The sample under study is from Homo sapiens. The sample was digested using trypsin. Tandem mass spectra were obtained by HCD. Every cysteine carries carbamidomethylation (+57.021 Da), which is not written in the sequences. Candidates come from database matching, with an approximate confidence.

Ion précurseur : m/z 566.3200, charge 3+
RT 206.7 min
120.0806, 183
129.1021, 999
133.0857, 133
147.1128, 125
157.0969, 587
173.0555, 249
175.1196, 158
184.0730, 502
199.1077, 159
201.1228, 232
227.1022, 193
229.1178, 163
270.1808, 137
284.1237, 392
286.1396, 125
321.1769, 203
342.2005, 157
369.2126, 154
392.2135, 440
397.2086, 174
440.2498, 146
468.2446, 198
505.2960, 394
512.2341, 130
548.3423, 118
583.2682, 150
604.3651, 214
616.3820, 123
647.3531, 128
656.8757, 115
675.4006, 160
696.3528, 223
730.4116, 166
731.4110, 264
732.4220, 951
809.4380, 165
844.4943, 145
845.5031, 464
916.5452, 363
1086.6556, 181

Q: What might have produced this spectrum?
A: (+43.01)-ILDPEGLALGAVIASSK (high)

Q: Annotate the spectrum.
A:
  147.1128 y1
  321.1769 y3
  392.2135 y4
  505.2960 y5
  604.3651 y6
  675.4006 y7
  732.4220 y8
  845.5031 y9
  916.5452 y10
  1086.6556 y12
  656.8757 y14²⁺
  157.0969 b1
  270.1808 b2
  129.1021 a1
  199.1077 internal PE-CO
  201.1228 internal LD-CO
  227.1022 internal PE
  229.1178 internal LD
  284.1237 internal PEG
  397.2086 internal PEGL
  468.2446 internal PEGLA

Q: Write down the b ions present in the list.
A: b1 and b2.

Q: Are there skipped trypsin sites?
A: No.

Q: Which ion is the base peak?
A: What appears at m/z 129.1021 is a1, namely the first residue (I), charge 1+, minus CO.